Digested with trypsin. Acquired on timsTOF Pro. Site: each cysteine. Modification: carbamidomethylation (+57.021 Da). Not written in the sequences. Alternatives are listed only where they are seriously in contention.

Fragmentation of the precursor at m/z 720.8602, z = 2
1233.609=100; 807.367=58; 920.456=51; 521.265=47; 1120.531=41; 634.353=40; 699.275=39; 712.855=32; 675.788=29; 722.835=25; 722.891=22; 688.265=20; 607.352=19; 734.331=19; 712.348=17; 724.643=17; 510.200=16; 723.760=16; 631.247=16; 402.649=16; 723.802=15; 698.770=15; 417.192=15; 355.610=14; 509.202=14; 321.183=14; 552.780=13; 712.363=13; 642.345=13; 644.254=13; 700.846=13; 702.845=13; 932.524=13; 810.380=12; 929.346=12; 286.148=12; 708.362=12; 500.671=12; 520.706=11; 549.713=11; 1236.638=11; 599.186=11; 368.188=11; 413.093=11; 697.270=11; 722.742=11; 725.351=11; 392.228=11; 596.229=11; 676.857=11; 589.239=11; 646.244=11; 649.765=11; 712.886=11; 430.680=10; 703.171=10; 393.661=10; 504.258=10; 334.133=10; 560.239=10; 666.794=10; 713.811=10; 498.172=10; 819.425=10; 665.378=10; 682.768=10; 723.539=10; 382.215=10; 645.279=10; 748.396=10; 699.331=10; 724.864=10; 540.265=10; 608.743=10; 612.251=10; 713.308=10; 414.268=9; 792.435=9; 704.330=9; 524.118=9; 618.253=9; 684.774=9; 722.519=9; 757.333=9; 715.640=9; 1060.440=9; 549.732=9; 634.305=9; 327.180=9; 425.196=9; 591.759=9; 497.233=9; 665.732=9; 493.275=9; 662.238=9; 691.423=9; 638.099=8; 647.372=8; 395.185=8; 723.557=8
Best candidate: unknown
Neutral mass: 1439.706 Da